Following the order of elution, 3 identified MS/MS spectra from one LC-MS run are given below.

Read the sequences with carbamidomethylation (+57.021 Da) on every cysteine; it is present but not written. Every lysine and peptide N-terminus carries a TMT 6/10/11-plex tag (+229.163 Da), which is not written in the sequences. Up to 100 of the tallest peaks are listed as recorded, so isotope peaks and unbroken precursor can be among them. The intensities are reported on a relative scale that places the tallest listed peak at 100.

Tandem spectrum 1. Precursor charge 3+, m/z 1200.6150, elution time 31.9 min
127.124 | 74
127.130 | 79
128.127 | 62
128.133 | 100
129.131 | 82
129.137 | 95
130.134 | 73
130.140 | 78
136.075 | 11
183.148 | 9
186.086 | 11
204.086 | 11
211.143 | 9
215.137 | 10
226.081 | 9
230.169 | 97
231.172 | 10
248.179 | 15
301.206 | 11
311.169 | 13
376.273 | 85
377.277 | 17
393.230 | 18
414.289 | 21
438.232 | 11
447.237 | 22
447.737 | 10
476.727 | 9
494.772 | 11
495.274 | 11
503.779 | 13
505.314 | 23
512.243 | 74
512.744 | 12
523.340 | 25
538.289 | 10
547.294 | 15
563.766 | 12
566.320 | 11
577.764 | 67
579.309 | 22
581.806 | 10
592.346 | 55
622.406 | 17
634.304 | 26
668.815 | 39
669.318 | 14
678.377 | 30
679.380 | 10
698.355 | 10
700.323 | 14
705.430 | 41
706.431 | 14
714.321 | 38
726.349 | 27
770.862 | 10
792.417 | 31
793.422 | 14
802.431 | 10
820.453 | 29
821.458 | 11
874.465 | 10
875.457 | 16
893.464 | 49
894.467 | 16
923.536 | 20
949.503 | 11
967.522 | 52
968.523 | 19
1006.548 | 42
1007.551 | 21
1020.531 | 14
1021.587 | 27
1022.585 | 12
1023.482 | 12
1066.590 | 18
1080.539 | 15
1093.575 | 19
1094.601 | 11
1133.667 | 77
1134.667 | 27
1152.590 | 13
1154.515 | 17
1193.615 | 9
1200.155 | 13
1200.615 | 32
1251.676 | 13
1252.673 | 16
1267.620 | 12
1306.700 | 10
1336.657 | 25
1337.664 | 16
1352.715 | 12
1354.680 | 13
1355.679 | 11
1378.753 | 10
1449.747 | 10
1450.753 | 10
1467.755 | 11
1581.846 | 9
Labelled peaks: 376.273 = y1 +K, 505.314 = y2 +E, 592.346 = y3 +S, 705.430 = y4 +L, 820.453 = y5 +D, 967.522 = y6 +F, 1066.590 = y7 +V, 1251.676 = y9 +GQ, 1352.715 = y10 +T, 393.230 = b1 +Y, 579.309 = b2 +W, 678.377 = b3 +V, 792.417 = b4 +N, 893.464 = b5 +T, 1006.548 = b6 +L, 1093.575 = b7 +S, 1354.680 = b10 +SSS, 1467.755 = b11 +L, 949.503 = y6-18, 875.457 = b5-18, 1336.657 = b10-18, 1449.747 = b11-18, 136.075 = imm Y, 230.169 = intact tag, 127.124 = reporter ion, 127.130 = reporter ion, 128.127 = reporter ion, 128.133 = reporter ion, 129.131 = reporter ion, 129.137 = reporter ion, 130.134 = reporter ion, 130.140 = reporter ion, 231.172 = intact tag M+1, 377.277 = y1 M+1, 679.380 = b3 M+1, 706.431 = y4 M+1, 793.422 = b4 M+1, 821.458 = y5 M+1, 894.467 = b5 M+1, 968.523 = y6 M+1, 1007.551 = b6 M+1, 1252.673 = y9 M+1, 1337.664 = b10-18 M+1, 1355.679 = b10 M+1, 1450.753 = b11-18 M+1
Peptide matches:
1) YWVNTLSSSSLLTNADYTTGQVFDLSEK with an M+2 precursor (0.98)

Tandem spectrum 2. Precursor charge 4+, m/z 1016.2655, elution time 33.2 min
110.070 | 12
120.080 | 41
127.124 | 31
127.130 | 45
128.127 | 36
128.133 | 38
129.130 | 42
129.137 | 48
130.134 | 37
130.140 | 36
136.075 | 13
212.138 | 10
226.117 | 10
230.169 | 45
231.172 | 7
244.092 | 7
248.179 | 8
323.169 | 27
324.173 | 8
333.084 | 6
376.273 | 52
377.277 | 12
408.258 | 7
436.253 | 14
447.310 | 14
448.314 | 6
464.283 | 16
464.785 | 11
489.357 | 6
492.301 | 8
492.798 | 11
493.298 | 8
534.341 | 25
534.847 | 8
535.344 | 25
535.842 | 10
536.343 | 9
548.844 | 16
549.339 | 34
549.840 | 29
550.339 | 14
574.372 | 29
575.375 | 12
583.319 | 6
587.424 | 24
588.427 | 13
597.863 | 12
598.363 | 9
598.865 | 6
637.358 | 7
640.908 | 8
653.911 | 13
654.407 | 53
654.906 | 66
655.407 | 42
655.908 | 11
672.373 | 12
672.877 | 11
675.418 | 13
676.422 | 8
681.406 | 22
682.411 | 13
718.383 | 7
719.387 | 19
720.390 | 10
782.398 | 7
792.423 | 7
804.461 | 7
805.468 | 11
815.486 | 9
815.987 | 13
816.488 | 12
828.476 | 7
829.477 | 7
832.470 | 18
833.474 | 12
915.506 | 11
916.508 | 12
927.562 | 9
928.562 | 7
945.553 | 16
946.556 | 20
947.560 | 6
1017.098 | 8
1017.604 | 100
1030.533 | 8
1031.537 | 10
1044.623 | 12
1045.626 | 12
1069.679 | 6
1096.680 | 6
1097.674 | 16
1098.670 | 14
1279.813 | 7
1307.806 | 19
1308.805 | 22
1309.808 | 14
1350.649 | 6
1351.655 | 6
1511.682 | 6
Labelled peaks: 376.273 = y1 +K, 447.310 = y2 +A, 534.341 = y3 +S, 681.406 = y4 +F, 828.476 = y5 +F, 915.506 = y6 +S, 1030.533 = y7 +D, 587.424 = b1 +K, 927.562 = b4 +PQN[Deamidated], 464.283 = b4^2, 492.798 = b5^2 +G, 1097.674 = b6 +I, 549.339 = b6^2, 597.863 = b7^2 +P, 1307.806 = b8 +L, 654.407 = b8^2, 815.486 = b11^2 +PPQ, 945.553 = b13^2 +IF, 1279.813 = a8, 323.169 = internal-PPQ, 333.084 = internal-CGD, 436.253 = internal-LPPQ, 583.319 = internal-PPQIF, 120.080 = imm F, 136.075 = imm Y, 230.169 = intact tag, 127.124 = reporter ion, 127.130 = reporter ion, 128.127 = reporter ion, 128.133 = reporter ion, 129.130 = reporter ion, 129.137 = reporter ion, 130.134 = reporter ion, 130.140 = reporter ion, 231.172 = intact tag M+1, 324.173 = internal-PPQ M+1, 377.277 = y1 M+1, 448.314 = y2 M+1, 464.785 = b4^2 M+1, 493.298 = b5^2 M+1, 549.840 = b6^2 M+1, 550.339 = b6^2 M+2, 588.427 = b1 M+1, 598.363 = b7^2 M+1, 598.865 = b7^2 M+2, 654.906 = b8^2 M+1, 655.407 = b8^2 M+2, 655.908 = b8^2 M+3, 682.411 = y4 M+1, 815.987 = b11^2 M+1, 816.488 = b11^2 M+2, 829.477 = y5 M+1, 916.508 = y6 M+1, 928.562 = b4 M+1, 1031.537 = y7 M+1, 1098.670 = b6 M+1, 1308.805 = b8 M+1, 1309.808 = b8 M+2
Peptide matches:
1) KPQN[Deamidated]GIPLPPQIFNEEQYCGDFDSFFSAK (0.90)
2) KPQ[Deamidated]NGIPLPPQIFNEEQYCGDFDSFFSAK (0.05)

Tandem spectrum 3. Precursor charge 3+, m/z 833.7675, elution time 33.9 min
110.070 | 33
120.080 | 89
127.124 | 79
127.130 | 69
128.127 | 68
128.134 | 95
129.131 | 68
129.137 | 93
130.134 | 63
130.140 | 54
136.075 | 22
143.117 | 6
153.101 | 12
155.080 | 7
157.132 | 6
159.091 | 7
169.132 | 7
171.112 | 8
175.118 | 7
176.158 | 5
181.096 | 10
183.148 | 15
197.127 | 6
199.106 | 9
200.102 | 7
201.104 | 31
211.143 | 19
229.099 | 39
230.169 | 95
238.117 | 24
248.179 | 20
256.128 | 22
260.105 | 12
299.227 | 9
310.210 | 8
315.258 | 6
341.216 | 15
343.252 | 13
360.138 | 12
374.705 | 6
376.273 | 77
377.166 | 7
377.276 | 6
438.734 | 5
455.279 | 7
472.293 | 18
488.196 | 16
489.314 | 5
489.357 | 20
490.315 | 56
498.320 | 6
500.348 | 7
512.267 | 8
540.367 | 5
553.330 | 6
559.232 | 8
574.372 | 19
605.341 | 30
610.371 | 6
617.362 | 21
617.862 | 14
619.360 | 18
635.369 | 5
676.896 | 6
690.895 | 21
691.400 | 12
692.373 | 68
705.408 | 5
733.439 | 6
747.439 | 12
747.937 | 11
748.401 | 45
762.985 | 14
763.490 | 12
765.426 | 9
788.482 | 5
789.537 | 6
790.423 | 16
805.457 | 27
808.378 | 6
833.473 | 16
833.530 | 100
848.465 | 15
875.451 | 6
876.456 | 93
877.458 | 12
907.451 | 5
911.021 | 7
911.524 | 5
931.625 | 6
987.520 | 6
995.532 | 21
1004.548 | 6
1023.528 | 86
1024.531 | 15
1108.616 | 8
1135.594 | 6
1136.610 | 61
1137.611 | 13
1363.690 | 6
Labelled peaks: 376.273 = y1 +K, 490.315 = y2 +N, 605.341 = y3 +N[Deamidated], 692.373 = y4 +S, 805.457 = y5 +I, 1004.548 = y7 +QA, 1135.594 = y8 +M, 1363.690 = y10 +PM, 343.252 = b1 +I, 472.293 = b2 +E, 619.360 = b3 +F, 748.401 = b4 +E, 876.456 = b5 +Q, 1023.528 = b6 +F, 1136.610 = b7 +L, 987.520 = y7-17, 315.258 = a1, 848.465 = a5, 995.532 = a6, 1108.616 = a7, 183.148 = internal-LP-28, 200.102 = internal-QA, 201.104 = internal-PM-28, 211.143 = internal-LP, 229.099 = internal-PM, 260.105 = internal-MQ, 360.138 = internal-PMM, 488.196 = internal-PMMQ, 559.232 = internal-PMMQA, 120.080 = imm F, 230.169 = intact tag, 127.124 = reporter ion, 127.130 = reporter ion, 128.127 = reporter ion, 128.134 = reporter ion, 129.131 = reporter ion, 129.137 = reporter ion, 130.134 = reporter ion, 130.140 = reporter ion, 377.276 = y1 M+1, 877.458 = b5 M+1, 1024.531 = b6 M+1, 1137.611 = b7 M+1
Peptide matches:
1) IEFEQFLPMMQAISN[Deamidated]NK (0.98)

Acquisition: Proteins were subjected to digestion with trypsin. Fragmentation was carried out by HCD.